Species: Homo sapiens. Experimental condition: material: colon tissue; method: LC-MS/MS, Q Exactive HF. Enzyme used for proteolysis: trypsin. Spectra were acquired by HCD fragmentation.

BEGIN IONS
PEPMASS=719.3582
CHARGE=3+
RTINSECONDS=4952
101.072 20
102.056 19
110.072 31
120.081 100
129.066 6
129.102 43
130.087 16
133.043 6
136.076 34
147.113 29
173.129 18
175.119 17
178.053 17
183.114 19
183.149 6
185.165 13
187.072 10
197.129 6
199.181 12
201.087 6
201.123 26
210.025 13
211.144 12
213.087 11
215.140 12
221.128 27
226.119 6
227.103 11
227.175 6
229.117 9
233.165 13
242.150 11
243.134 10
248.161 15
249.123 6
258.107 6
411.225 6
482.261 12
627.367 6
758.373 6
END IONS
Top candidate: VTEQLIEAINNGDFEAYTK picked at isotope +1
How sure: 0.90
Modified residues: none | Chemical formula: C95H147N23O34 | Calculated mass: 2154.0481 Da | Share of listed intensity explained: 65% | Bonds covered: 6 of 18 | Protein match: Calcium/calmodulin-dependent protein kinase type II subunit delta (CAMK2D, Q13557) | Protein positions: 353-371 | Protein's organism: Homo sapiens | Stretches of unproven order: V1-T2, E3-D13, F14-E15
What each peak is:
y1	147.113
y2	248.161
y3	411.225
y4	482.261
y6	758.373
b2	201.123
y1-H2O	129.102
y1-NH3	130.087
b2-H2O	183.114
a2	173.129
int LI-CO	199.181
int EA	201.087
int IE-CO	215.140
int LI	227.175
int QL	242.150
int IE	243.134
int EQ	258.107
immonium Q	101.072
immonium E	102.056
immonium F	120.081
immonium Y	136.076